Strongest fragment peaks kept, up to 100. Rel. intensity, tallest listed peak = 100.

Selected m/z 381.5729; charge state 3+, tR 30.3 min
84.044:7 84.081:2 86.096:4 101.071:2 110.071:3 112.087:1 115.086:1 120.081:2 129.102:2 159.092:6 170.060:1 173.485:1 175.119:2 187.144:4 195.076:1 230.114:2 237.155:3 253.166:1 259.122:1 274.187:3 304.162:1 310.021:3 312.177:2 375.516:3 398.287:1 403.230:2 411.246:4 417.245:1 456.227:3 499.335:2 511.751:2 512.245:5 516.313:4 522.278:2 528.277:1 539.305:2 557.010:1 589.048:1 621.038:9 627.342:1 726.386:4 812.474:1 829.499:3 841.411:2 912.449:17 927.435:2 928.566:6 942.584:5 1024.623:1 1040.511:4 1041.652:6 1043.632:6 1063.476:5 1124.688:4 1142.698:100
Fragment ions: 1142.698 parent+, 84.044 imm. E-H2O, 1041.652 y8+, 928.566 y7+, 187.144 a2+, 86.096 imm. L/I, 516.313 y4+, 274.187 y2+, 101.071 imm. Q, 403.230 y3+, 84.081 imm. K-NH3, 499.335 b4+, 1024.623 y8-NH3+, 112.087 imm. R-NH3, 627.342 y5-NH3+
Peptide: TLRKQIERV - 0.90
Modified residues: none | Precursor mass error: +3.3 ppm | Share of listed intensity explained: 54% | Bond coverage: 6 of 8 | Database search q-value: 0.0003 | Observed mass: 1141.697 Da | Order not shown by the fragments: R3-K4, R8-V9

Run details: Sampled organism(s): Homo sapiens. Sample conditions: run type: fraction series; strain: SK-N-MC expressing HLA-A*02:01; material: cells; health: Ewing sarcoma; treatment: untreated; extract: HLA class I peptides (bb7.2 immunoprecipitation); fraction: 3. Protease digestion: not performed. Instrument | Orbitrap Fusion.